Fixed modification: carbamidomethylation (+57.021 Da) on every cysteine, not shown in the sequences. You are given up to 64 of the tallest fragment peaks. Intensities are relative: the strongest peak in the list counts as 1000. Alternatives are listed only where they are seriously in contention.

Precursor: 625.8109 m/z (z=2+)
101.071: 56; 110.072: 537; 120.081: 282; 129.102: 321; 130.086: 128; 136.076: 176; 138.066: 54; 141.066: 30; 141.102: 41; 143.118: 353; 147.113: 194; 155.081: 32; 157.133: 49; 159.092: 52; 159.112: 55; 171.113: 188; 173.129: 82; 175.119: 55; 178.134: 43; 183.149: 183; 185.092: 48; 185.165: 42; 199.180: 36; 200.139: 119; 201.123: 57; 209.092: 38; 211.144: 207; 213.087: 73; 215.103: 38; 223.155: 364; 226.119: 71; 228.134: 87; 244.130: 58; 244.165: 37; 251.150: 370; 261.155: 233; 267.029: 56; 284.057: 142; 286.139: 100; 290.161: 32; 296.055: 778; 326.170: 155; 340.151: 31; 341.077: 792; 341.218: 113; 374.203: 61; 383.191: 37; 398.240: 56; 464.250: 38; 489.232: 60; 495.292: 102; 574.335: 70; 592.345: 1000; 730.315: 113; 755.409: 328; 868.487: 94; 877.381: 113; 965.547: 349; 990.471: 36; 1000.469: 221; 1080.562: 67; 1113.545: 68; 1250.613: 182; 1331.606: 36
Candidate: HLSYNDFINK
Confidence in the match: 0.99
Modified residues: none
Chemical formula: C57H83N15O17
Theoretical neutral mass: 1249.6091 Da
Mass error: -1.5 ppm
Intensity explained: 34%
Bonds covered: 6 of 9
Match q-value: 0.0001
Taxon: Danio rerio
Labelled peaks: 110.07 = imm. H; 120.08 = imm. F; 129.10 = y1-H2O; 130.09 = y1-NH3; 136.08 = imm. Y; 147.11 = y1; 223.16 = a2; 244.13 = y2-NH3; 251.15 = b2; 261.16 = y2; 730.32 = b6; 877.38 = b7; 990.47 = b8; 1000.47 = y8; 1113.55 = y9; 1250.61 = p

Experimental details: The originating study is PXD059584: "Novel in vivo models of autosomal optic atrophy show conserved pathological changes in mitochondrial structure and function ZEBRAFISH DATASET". The sample is from Danio rerio. Recorded for this sample: material: larval heads. The proteins underwent trypsin digestion. Spectra were acquired on Q Exactive. The software merged each recognised isotope cluster into one peak at charge 1.